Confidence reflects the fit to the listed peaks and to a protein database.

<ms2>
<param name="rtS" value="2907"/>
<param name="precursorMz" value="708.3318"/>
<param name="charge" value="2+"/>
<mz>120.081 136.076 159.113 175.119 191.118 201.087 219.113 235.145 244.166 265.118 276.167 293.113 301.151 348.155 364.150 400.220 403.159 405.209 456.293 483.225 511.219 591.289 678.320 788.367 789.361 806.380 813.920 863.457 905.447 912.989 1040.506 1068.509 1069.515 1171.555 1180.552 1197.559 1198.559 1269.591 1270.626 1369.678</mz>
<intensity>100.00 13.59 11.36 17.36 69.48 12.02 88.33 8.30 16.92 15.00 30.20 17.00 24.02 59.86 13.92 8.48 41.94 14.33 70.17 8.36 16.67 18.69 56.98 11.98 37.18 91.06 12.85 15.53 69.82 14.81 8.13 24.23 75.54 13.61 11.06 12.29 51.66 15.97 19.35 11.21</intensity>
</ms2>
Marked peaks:
y1 175.119
y2 276.167
y3 405.209
y4 591.289
y5 678.320
y6 806.380
y7 905.447
y8 1068.509
y9 1197.559
b2 219.113
b3 348.155
b4 511.219
y6-18 788.367
y6-17 789.361
a2 191.118
a4 483.225
int. AE 201.087
int. EY-28 265.118
int. EY 293.113
int. AEY 364.150
int. SWE 403.159
F immonium 120.081
Y immonium 136.076
Top hit: FAEYVQSWETR (prob. 99%)
Mods: none | Formula: C65H90N16O20 | Monoisotopic mass: 1414.6517 Da | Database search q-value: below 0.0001 | Taxon: Sordaria macrospora | Precursor neutral mass: 1414.649 Da | Residues the ladder does not order: F1-A2

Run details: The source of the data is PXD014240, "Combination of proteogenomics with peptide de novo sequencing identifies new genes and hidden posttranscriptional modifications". The sample originates from Sordaria macrospora. Conditions of this sample: strain: R19027 (wild type); genotype: wild type; genome: PRJNA391581; material: mycelium; time: 7 days; medium: BMM liquid medium; method: trypsin digestion, pH 8. The sample was digested using trypsin.